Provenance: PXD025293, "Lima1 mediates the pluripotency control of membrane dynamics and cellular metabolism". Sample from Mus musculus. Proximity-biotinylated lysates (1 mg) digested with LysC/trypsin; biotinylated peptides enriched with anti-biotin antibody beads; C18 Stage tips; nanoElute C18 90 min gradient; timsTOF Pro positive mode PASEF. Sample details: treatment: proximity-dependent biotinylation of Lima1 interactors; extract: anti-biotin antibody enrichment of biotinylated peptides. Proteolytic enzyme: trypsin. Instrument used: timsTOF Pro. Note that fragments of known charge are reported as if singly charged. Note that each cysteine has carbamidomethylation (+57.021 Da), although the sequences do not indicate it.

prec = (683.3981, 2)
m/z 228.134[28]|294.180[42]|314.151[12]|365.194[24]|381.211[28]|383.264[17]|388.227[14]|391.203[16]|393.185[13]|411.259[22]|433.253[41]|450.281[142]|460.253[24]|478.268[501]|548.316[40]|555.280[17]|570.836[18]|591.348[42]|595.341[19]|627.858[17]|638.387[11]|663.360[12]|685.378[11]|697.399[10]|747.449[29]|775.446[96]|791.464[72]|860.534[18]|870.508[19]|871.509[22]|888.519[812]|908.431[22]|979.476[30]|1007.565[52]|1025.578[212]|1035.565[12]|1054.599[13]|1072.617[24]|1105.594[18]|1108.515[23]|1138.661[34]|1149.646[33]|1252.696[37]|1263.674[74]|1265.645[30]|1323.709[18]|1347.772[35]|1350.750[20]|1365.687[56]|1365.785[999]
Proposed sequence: LNIHPSLLPSFK
Estimated confidence: very strong
Modified residues: none; Cleavages seen: 9 of 11; Protein match: Trifunctional purine biosynthetic protein adenosine-3 (Gart, Q64737); Organism: Mus musculus; Precursor neutral mass: 1364.782 Da; Peptide ends: one end was not made by the enzyme; Residues whose order the peaks leave open: S6-L7, F11-K12
Assigned peaks: {"228.134": "b2", "294.180": "y2", "365.194": "internal NIH", "381.211": "y3", "388.227": "b7²⁺", "411.259": "internal PSLL", "450.281": "a4", "460.253": "y4-H2O", "478.268": "b4", "591.348": "y5", "595.341": "internal PSLLPS", "747.449": "a7", "775.446": "b7", "791.464": "y7", "860.534": "a8", "870.508": "b8-H2O", "871.509": "b8-NH3", "888.519": "b8", "1007.565": "y9-H2O", "1025.578": "y9", "1054.599": "b10-H2O", "1072.617": "b10", "1138.661": "y10", "1252.696": "y11", "1365.785": "p"}